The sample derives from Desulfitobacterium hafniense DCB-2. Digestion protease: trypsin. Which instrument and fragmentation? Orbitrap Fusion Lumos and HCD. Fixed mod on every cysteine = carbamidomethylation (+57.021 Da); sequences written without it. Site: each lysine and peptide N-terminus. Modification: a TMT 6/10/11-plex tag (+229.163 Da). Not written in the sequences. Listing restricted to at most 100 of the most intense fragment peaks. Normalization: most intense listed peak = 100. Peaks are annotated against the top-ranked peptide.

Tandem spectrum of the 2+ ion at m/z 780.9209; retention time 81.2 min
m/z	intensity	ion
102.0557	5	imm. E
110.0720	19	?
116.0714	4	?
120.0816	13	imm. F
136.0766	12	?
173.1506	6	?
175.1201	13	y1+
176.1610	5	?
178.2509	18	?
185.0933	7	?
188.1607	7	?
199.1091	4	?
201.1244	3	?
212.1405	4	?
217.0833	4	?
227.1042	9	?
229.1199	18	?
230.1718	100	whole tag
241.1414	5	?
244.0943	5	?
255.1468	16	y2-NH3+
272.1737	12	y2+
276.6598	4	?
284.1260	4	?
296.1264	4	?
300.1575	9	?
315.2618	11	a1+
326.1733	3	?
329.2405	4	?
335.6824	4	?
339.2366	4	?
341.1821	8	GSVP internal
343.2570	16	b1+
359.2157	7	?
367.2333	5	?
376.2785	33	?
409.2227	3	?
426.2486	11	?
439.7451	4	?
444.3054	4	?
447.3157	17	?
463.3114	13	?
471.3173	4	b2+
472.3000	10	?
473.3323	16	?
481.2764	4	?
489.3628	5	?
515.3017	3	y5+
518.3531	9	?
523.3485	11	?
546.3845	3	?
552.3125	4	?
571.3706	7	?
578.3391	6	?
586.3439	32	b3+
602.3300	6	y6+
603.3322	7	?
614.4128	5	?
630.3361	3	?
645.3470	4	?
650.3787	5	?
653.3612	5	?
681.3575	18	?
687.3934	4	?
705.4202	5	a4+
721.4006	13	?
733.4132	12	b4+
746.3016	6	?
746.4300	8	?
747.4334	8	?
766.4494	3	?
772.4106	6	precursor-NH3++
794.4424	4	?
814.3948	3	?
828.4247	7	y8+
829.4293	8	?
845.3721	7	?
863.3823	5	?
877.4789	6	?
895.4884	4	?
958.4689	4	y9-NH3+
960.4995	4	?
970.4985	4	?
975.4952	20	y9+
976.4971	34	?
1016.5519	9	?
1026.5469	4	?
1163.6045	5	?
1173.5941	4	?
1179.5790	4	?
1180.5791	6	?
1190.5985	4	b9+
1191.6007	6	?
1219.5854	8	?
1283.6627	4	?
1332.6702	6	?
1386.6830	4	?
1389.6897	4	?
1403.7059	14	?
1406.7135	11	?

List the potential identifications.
{"LQDFPESGSVPR": "99%"}